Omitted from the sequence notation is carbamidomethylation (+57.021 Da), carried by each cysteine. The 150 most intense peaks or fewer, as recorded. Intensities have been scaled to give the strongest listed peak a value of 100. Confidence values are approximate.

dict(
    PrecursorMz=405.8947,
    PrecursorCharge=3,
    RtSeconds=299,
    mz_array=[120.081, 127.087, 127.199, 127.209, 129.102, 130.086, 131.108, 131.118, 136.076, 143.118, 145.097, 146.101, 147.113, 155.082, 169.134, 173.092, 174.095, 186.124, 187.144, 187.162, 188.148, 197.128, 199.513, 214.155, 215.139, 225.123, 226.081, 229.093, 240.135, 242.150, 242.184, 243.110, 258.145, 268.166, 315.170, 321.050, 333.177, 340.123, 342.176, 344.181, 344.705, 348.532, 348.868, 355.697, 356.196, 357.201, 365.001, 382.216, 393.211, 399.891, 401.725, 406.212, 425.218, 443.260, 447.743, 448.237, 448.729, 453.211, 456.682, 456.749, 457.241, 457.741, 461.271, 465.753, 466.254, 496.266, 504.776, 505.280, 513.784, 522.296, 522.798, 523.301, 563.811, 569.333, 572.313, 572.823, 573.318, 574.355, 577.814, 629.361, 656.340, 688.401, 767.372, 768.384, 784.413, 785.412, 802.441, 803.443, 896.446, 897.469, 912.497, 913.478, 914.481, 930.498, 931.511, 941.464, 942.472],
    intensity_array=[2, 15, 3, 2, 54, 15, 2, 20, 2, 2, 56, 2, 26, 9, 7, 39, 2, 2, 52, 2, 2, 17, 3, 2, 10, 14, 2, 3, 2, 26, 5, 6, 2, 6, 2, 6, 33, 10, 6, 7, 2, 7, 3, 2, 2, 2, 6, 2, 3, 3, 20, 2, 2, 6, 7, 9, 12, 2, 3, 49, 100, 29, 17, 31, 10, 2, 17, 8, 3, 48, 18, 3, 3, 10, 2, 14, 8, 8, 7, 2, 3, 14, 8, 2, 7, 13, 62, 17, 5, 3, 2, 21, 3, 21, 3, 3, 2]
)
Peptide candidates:
1) ATLQNNLKGEK [0.99]
Modified residues: none | Chemical formula: C51H90N16O18 | Intensity explained: 79% | Cleavages seen: 9 of 10 | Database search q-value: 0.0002
Peak labels: y1-H2O (129.102), y1-NH3 (130.086), a2 (145.097), a2 isotope (146.101), y1 (147.113), b2-H2O (155.082), b2 (173.092), b2 isotope (174.095), int. KG (186.124), int. TL-CO (187.144), int. TL-CO isotope (188.148), int. TL-H2O (197.128), int. LQ-CO (214.155), int. TL (215.139), int. NN (229.093), int. LQ (242.150), int. QN (243.110), y2-H2O (258.145), b3-H2O (268.166), y3-H2O (315.170), y3 (333.177), int. NNL (342.176), y6++ (344.705), y9+++ (348.532), y9+++ isotope (348.868), int. LQN (356.196), y10+++ (382.216), y7-NH3++ (393.211), parent-H2O+++ (399.891), y7++ (401.725), y4-H2O (443.260), y8-H2O++ (456.749), y8-NH3++ (457.241), y8-NH3++ isotope (457.741), y4 (461.271), y8++ (465.753), y8++ isotope (466.254), y9-NH3++ (513.784), y9++ (522.296), y9++ isotope (522.798), y9++ 2nd isotope (523.301), y10-H2O++ (563.811), y10++ (572.823), y5 (574.355), y6 (688.401), y7-NH3 (785.412), y7 (802.441), y7 isotope (803.443), y8-H2O (912.497), y8-NH3 (913.478), y8-NH3 isotope (914.481), y8 (930.498)

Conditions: Proteolysis: trypsin. Fragmentation was carried out by HCD.